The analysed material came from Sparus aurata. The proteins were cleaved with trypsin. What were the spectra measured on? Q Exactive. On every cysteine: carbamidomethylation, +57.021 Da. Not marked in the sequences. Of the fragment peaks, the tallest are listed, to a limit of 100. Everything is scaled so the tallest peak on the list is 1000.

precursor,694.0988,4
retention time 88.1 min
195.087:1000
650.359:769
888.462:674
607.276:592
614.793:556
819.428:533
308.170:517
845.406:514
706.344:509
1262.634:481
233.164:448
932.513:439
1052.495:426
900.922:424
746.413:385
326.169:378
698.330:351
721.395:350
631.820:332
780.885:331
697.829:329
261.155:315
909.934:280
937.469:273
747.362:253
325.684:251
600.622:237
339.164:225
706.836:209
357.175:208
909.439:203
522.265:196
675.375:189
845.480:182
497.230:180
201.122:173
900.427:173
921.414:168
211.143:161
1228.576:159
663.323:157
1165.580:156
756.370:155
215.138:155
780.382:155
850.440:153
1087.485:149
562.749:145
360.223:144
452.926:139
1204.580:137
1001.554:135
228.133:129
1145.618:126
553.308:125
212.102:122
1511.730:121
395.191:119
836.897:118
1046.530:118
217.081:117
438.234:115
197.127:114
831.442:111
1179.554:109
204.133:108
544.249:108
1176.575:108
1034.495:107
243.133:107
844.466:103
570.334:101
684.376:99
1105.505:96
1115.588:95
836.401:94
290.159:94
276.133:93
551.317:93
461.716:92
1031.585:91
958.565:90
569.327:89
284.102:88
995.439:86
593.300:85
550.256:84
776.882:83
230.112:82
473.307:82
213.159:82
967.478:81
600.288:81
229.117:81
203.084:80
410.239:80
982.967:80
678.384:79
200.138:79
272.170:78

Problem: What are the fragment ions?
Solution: 553.308 y4, 650.359 y5, 325.684 y5++, 721.395 y6, 850.440 y7, 937.469 y8, 1052.495 y9, 1165.580 y10, 1262.634 y11, 631.820 y11++, 195.087 b2, 308.170 b3, 967.478 b8, 1228.576 b10, 614.793 b10++, 663.323 b11++, 706.836 b12++, 1511.730 b13, 756.370 b13++, 1034.495 y9-H2O, 290.159 b3-H2O, 697.829 b12-H2O++, 747.362 b13-H2O++, 326.169 int LPD, 698.330 b12-H2O++ isotope

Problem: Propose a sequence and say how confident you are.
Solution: GHLPDRYQFNPSVPLDSEAPSYRK
Match confidence: near certain, 99%

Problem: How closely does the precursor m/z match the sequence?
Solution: We calculate m/z 694.0978, so the error is +1.5 ppm.

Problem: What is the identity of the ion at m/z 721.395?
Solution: What appears at m/z 721.395 is y6, namely the last 6 residues (APSYRK), charge 1+.